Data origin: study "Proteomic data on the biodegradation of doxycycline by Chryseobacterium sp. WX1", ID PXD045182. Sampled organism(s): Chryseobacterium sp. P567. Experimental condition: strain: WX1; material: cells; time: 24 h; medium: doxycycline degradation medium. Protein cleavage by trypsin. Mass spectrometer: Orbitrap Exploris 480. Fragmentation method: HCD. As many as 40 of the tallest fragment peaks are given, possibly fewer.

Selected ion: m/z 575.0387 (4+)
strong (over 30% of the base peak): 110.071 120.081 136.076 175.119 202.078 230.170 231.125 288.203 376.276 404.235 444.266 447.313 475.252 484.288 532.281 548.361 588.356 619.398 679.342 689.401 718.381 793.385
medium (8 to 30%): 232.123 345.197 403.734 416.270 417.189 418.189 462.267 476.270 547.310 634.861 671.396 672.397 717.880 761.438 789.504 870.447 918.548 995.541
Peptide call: (+229.16)-MNFGNPSSTHSFGQEAK(+229.16) (prob. 90%)
Modifications: a TMT 6/10/11-plex tag on the N-terminus and a TMT 6/10/11-plex tag on K17
Calculated mass: 2296.1312 Da
Matched intensity: 31%
Bond coverage: 7 of 16
Fragment ions: H immonium at 110.071 | F immonium at 120.081 | tag ion at 230.170 | y(1) at 376.276 | y(2) at 447.313 | b(2) at 475.252 | b(4) at 679.342 | y(5) at 761.438 | b(5) at 793.385 | y(7) at 995.541